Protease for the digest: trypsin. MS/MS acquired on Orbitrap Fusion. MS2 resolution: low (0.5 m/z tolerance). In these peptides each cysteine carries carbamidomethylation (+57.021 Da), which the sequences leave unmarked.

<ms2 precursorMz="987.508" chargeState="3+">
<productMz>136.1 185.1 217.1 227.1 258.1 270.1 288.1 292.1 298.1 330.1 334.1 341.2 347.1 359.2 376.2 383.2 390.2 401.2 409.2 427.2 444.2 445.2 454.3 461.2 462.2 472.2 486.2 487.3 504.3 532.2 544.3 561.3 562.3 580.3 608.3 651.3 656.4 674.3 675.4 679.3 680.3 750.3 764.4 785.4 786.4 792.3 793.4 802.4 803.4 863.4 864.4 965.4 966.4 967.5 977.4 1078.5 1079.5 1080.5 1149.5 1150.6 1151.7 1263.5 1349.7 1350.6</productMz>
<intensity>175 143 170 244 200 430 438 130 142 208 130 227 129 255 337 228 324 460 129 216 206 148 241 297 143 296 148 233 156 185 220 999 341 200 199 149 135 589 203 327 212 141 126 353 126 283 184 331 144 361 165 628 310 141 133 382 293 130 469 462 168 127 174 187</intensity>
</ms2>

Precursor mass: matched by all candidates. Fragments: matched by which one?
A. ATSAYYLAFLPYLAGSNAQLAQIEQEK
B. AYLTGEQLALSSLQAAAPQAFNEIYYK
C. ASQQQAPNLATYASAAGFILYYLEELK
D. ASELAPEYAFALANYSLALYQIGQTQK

Answer: D

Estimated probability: 99%
Fragment ions: 136.1 is Imm-Y, 258.1 is y2-NH3, 270.1 is b3-H2O, 288.1 is b3, 359.2 is y3-NH3, 376.2 is y3, 383.2 is b4-H2O, 401.2 is b4, 444.2 is a5, 454.3 is b5-H2O, 472.2 is b5, 486.2 is y4-H2O, 487.3 is y4-NH3, 504.3 is y4, 544.3 is y5-NH3, 561.3 is y5, 562.3 is y5+i, 656.4 is y6-H2O, 674.3 is y6, 675.4 is y6+i, 785.4 is y7-NH3, 786.4 is y7-NH3+i, 802.4 is y7, 803.4 is y7+i, 965.4 is y8, 966.4 is y8+i, 1078.5 is y9, 1149.5 is y10, 1263.5 is b12, 1349.7 is y12